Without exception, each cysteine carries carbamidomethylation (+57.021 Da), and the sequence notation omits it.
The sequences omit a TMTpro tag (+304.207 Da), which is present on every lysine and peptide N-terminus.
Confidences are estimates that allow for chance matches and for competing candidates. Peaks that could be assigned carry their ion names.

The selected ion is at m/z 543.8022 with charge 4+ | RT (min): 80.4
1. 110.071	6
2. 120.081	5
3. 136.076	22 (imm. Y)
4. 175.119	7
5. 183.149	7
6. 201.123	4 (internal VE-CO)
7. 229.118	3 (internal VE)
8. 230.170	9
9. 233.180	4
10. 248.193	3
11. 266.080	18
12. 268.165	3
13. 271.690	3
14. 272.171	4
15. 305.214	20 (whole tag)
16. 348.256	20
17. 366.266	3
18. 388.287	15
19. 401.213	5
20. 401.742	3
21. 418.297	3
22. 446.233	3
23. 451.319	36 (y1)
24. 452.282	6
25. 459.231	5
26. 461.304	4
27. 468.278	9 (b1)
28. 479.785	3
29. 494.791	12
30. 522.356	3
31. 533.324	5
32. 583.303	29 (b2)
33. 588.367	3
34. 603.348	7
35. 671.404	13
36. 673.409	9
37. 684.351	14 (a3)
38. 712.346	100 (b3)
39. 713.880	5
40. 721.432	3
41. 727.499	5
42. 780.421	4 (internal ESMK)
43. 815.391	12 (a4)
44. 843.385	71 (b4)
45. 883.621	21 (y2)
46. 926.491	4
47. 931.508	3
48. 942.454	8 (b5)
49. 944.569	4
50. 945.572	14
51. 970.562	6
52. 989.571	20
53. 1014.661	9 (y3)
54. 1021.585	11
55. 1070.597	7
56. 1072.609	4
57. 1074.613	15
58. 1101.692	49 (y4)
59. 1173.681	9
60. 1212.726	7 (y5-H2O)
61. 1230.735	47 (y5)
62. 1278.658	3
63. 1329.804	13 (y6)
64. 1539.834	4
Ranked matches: {"YDEMVESMKK": "99%"}
PTMs: only the fixed ones
Chemical formula: C77[13C]21H161N15[15N]6O28S2
Calculated monoisotopic mass: 2171.1788 Da
Precursor error: +0.4 ppm
Share of listed intensity explained: 61%
Backbone bonds with an ion: 9 of 9
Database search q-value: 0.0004
Organism: Rattus norvegicus
Precursor neutral mass: 2171.180 Da
Order not fixed by the main ion series: none

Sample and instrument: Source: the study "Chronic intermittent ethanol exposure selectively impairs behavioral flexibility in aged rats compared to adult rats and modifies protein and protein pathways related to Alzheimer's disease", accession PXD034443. This sample is of Rattus norvegicus origin. The sample: material: hippocampus; time: aged (70 weeks old at start); extract: phosphopeptide enrichment; tmt mix: ethanol gavage and water gavage rats; fraction: 4. Digested with trypsin. Acquisition was done on Q Exactive HF.